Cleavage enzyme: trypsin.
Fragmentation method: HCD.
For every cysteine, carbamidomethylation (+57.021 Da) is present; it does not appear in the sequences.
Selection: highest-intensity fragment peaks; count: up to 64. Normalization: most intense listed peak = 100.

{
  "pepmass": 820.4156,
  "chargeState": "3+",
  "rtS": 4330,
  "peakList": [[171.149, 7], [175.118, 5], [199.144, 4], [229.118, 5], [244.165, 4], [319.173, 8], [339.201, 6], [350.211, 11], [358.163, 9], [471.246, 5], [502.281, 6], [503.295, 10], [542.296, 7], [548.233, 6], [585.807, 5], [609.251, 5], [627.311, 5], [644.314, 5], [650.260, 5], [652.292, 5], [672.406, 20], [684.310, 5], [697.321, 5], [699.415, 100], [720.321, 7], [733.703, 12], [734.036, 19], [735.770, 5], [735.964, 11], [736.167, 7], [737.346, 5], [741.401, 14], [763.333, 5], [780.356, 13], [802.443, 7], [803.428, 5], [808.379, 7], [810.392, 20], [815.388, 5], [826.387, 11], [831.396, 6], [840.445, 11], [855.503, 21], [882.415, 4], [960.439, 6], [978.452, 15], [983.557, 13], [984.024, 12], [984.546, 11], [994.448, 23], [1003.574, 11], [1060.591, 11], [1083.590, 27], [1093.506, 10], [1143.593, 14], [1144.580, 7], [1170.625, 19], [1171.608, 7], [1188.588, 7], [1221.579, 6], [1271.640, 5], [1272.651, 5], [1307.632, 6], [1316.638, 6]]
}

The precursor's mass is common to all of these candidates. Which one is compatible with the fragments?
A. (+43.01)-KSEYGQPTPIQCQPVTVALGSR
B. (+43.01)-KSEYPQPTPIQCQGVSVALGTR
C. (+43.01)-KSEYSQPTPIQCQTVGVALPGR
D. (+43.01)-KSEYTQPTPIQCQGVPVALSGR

Result: D, (+43.01)-KSEYTQPTPIQCQGVPVALSGR. Ion types: b and y; matched: 4 for A, 2 for B, 2 for C and 18 for D.

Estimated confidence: 0.99
Ion assignments: 175.118 [y1], 319.173 [y3], 339.201 [int. PIQ], 350.211 [y7^2], 503.295 [y5], 652.292 [b5], 684.310 [int. PIQCQG], 699.415 [y7], 741.401 [y14^2], 763.333 [b6-NH3], 780.356 [b6], 831.396 [b14^2], 840.445 [y16^2], 855.503 [y9], 960.439 [b8-H2O], 978.452 [b8], 983.557 [y10], 1143.593 [y11], 1144.580 [y21^2], 1188.588 [b10], 1271.640 [y12], 1272.651 [y12 iso1], 1316.638 [b11]